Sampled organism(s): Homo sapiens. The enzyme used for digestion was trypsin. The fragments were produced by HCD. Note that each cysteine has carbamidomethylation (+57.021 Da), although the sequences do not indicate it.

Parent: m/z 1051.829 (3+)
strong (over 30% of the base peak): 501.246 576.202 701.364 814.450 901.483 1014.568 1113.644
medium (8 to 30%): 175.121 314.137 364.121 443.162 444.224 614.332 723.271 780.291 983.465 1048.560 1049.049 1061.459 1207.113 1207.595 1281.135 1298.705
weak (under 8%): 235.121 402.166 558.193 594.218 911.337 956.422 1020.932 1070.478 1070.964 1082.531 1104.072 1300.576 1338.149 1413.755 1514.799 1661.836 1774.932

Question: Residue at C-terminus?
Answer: The residue is arginine (R).

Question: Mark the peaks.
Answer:
175.121  y1
235.121  int(PH)
314.137  b3-H2O
364.121  int(TM[+15.9949]D)
402.166  int(TDGQ)
444.224  y4
501.246  y5
576.202  b5-H2O
594.218  b5
614.332  y6
701.364  y7
723.271  b6-H2O
780.291  b7-H2O
814.450  y8
901.483  y9
911.337  b8-H2O
1014.568  y10
1020.932  b18++
1048.560  y20++
1061.459  b19-H2O++
1070.478  b19++
1104.072  y21-H2O++
1113.644  y11
1207.113  y23++
1298.705  y13
1338.149  y25++
1413.755  y14
1514.799  y15
1774.932  y17

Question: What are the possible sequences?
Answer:
1) ETTM[+15.9949]DFGMEPHSLFTDGQVLSISLGPGDR 99%

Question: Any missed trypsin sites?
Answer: Zero.

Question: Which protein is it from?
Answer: SLAM family member 8 (SLAMF8, Q9P0V8), residues 167 to 195.

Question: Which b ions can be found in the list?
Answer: b5, b18 and b19.

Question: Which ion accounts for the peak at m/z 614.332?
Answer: The ion at m/z 614.332 is y6, corresponding to the last 6 residues (LGPGDR), charge 1+.